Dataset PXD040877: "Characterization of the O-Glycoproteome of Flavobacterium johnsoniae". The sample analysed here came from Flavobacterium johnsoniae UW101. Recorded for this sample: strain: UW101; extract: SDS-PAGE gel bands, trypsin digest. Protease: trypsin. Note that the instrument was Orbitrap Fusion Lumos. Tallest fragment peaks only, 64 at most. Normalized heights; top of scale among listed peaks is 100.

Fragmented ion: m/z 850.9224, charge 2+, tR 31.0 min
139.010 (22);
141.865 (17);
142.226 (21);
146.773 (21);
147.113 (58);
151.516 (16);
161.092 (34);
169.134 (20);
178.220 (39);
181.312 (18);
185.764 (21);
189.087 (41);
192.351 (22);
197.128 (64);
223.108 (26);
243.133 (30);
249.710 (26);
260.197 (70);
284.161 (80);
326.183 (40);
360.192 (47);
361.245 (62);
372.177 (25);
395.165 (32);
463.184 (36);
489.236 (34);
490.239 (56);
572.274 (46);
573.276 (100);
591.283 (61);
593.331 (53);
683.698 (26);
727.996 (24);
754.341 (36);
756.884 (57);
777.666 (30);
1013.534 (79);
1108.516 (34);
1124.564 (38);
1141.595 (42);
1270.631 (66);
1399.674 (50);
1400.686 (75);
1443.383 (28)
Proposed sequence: STIEEQYKEFGEIK 99%
Modifications: none | Calculated mass: 1699.8305 Da | Precursor mass error: -0.1 ppm | Backbone bonds with an ion: 9 of 13 | Source protein: Uncharacterized protein (Fjoh_2218, A5FHS7) | Location: 83-96 | Observed mass: 1699.830 Da
Ions assigned:
y1: 147.113
y2: 260.197
y5: 593.331
y8: 1013.534
y9: 1141.595
y10: 1270.631
y11: 1399.674
y12 2+: 756.884
b2: 189.087
b8 2+: 490.239
b9: 1108.516
y9-NH3: 1124.564
b3-H2O: 284.161
a2: 161.092
int(IE): 243.133
int(IEE): 372.177
int(EFGE): 463.184
y11 isotope: 1400.686